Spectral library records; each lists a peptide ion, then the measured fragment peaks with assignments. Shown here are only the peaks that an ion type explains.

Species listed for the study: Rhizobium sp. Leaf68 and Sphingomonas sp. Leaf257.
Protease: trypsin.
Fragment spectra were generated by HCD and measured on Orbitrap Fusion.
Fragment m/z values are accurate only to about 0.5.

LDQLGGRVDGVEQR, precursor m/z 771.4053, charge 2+
• 657.5 ; intensité 999 [y12++]
• 588.4 ; intensité 334 [y5]
• 303.1 ; intensité 328 [y2]
• 954.5 ; intensité 318 [b9]
• 762.7 ; intensité 171 [precursor-H2O++]
• 648.6 ; intensité 148 [y12-H2O++]
• 175.1 ; intensité 86 [y1]
• 955.5 ; intensité 80 [b9 isotope]
• 589.2 ; intensité 66 [y5 isotope]
• 1055.5 ; intensité 61 [y10-NH3]
• 357.1 ; intensité 45 [b3]
• 571.4 ; intensité 42 [y5-NH3]
• 802.4 ; intensité 41 [y7]
• 432.3 ; intensité 29 [y3]
• 998.5 ; intensité 27 [y9-NH3]
• 508.3 ; intensité 26 [y9++]
• 703.2 ; intensité 25 [y6]
• 470.1 ; intensité 24 [b4]
• 1239.6 ; intensité 24 [b12]
• 1011.4 ; intensité 23 [b10]
• 593.5 ; intensité 22 [y11++]
• 1056.4 ; intensité 21 [y10-NH3 isotope]
• 839.4 ; intensité 17 [b8]
• 1012.6 ; intensité 15 [b10 isotope]
Match probability: 99%

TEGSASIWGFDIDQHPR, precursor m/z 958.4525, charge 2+
• 1084.5 ; intensité 999 [y9]
• 272.2 ; intensité 820 [y2]
• 537.2 ; intensité 709 [y4]
• 409.2 ; intensité 579 [y3]
• 880.5 ; intensité 450 [y7]
• 1085.5 ; intensité 424 [y9 isotope]
• 765.5 ; intensité 391 [y6]
• 428.1 ; intensité 331 [b5-H2O]
• 175.1 ; intensité 325 [y1]
• 231.1 ; intensité 323 [b2]
• 515.2 ; intensité 315 [b6-H2O]
• 652.2 ; intensité 302 [y5]
• 538.2 ; intensité 292 [y4 isotope]
• 636.1 ; intensité 273 [y10++]
• 881.4 ; intensité 265 [y7 isotope]
• 949.7 ; intensité 258 [precursor-H2O++]
• 288.2 ; intensité 234 [b3]
• 159.1 ; intensité 223 [W immonium]
• 628.3 ; intensité 212 [b7-H2O]
• 375.1 ; intensité 207 [b4]
• 766.4 ; intensité 200 [y6 isotope]
• 1270.6 ; intensité 187 [y10]
• 203.1 ; intensité 164 [a2]
• 736.0 ; intensité 155 [y12++]
Match probability: 99%